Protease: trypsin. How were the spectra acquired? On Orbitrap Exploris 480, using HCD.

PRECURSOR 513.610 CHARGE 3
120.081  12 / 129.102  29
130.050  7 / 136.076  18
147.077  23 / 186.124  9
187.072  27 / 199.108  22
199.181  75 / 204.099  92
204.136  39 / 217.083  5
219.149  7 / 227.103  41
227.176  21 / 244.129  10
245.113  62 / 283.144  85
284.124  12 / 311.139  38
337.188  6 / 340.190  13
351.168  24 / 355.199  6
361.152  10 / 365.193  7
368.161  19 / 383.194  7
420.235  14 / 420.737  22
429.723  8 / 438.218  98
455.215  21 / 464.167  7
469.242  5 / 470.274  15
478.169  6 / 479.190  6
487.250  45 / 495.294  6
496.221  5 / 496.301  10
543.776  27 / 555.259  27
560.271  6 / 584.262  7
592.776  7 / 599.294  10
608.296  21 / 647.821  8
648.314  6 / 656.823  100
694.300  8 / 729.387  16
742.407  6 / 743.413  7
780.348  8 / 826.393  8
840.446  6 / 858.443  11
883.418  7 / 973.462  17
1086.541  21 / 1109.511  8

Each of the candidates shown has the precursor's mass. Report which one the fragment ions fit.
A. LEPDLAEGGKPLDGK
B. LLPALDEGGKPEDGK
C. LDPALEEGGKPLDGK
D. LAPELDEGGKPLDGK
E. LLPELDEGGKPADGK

Choice E (LLPELDEGGKPADGK).

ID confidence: confident
Ion assignments:
129.102	y1-18
186.124	y2-18
199.181	a2
204.136	y2
227.176	b2
244.129	y5^2+
284.124	internal PAD
340.190	internal LPE
365.193	y8^2+
429.723	y9^2+
438.218	y13^3+
455.215	internal PELD
469.242	y5-18
487.250	y5
543.776	y11^2+
599.294	y12-18^2+
608.296	y12^2+
647.821	y13-18^2+
648.314	y13-17^2+
656.823	y13^2+
729.387	y8
858.443	y9
973.462	y10
1086.541	y11